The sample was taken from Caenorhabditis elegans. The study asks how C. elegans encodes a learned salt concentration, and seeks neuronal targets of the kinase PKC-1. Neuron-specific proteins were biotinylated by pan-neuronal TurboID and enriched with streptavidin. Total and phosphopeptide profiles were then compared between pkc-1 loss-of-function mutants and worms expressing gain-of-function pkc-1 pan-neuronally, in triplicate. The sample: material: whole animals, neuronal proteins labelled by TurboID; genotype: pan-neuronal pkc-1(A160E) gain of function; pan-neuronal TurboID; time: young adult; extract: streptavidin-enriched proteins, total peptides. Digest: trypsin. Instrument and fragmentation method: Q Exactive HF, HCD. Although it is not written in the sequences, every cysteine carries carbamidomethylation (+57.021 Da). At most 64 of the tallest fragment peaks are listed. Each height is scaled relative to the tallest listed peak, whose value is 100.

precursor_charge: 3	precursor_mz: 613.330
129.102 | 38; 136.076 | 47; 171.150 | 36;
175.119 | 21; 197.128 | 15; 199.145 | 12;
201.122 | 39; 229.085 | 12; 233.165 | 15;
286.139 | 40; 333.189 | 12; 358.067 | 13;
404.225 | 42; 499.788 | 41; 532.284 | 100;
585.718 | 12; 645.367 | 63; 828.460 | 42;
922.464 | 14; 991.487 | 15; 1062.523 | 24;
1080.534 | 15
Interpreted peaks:
171.150: a2
175.119: y1
199.145: b2
201.122: internal-VT
333.189: y3
404.225: y4
532.284: y5
645.367: y6
922.464: b9
991.487: b10-H2O
1062.523: b11-H2O
1080.534: b11
Rank 1: VVTVAHDEASALLQAASR
Confidence in the match: fairly confident, 90%
Mods: none
Elemental formula: C78H132N24O27
Calculated monoisotopic mass: 1836.9694 Da
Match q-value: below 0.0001